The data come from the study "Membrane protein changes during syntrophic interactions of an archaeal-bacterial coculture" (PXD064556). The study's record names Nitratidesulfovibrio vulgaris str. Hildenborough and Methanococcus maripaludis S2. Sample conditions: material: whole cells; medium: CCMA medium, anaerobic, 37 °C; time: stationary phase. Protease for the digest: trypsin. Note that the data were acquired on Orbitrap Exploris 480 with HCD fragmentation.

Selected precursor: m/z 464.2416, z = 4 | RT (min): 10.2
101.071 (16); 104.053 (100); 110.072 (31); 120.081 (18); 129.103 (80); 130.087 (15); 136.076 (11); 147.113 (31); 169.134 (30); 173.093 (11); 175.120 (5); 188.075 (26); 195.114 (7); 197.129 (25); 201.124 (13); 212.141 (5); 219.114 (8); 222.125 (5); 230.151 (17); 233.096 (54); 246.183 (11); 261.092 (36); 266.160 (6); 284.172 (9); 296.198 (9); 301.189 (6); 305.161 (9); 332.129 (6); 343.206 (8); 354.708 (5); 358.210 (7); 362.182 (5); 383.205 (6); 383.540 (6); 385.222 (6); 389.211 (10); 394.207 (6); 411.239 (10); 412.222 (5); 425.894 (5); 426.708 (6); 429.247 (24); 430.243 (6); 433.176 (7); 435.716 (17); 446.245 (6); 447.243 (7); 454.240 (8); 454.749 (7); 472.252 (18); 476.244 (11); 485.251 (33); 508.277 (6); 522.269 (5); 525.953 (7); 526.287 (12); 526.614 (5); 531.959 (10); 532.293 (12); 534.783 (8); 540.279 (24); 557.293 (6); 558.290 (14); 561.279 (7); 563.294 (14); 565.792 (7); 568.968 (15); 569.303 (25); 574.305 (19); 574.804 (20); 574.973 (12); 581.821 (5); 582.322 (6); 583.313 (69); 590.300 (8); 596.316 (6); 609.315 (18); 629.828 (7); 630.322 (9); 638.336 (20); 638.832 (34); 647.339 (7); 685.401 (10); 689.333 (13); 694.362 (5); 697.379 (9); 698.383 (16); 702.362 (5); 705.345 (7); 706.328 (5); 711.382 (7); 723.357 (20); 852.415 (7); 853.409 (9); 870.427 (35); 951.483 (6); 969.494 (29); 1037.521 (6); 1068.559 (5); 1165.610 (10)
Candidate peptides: {"MEATKQPVVFNHSTHK": 0.99}
PTMs: none
Molecular formula: C81H128N24O24S
Monoisotopic mass: 1852.9254 Da
Precursor mass error: +6.4 ppm
Share of listed intensity explained: 74%
Cleavages seen: 15 of 15
Taxon: Nitratidesulfovibrio vulgaris
Neutral mass: 1852.937 Da
Assigned peaks: 101.07 is immonium Q, 104.05 is immonium M, 110.07 is immonium H, 120.08 is immonium F, 129.10 is y(1)-H2O, 130.09 is y(1)-NH3, 147.11 is y(1), 169.13 is int. PV-CO, 173.09 is int. AT, 197.13 is int. PV, 212.14 is int. TK-H2O, 230.15 is int. TK, 233.10 is a(2), 261.09 is b(2), 266.16 is y(2)-H2O, 284.17 is y(2), 296.20 is int. PVV, 301.19 is int. ATK, 305.16 is y(5)^2, 332.13 is b(3), 358.21 is int. TKQ, 362.18 is y(6)^2, 385.22 is y(3), 389.21 is y(10)^3, 426.71 is y(7)-H2O^2, 429.25 is int. ATKQ, 433.18 is b(4), 435.72 is y(7)^2, 454.24 is y(4)-H2O, 472.25 is y(4), 476.24 is y(8)-H2O^2, 485.25 is y(8)^2, 508.28 is y(13)^3, 531.96 is y(14)^3, 532.29 is y(14)^3 M+1, 534.78 is y(9)^2, 557.29 is b(10)-H2O^2, 561.28 is b(5), 574.31 is y(10)-H2O^2, 574.80 is y(10)-NH3^2, 574.97 is y(15)^3, 583.31 is y(10)^2, 609.32 is y(5), 638.34 is y(11)-H2O^2, 638.83 is y(11)-NH3^2, 647.34 is y(11)^2, 689.33 is b(6), 705.35 is y(6)-H2O, 706.33 is y(6)-NH3, 711.38 is y(12)^2, 723.36 is y(6), 852.42 is y(7)-H2O, 853.41 is y(7)-NH3, 870.43 is y(7), 951.48 is y(8)-H2O, 969.49 is y(8), 1068.56 is y(9), 1165.61 is y(10)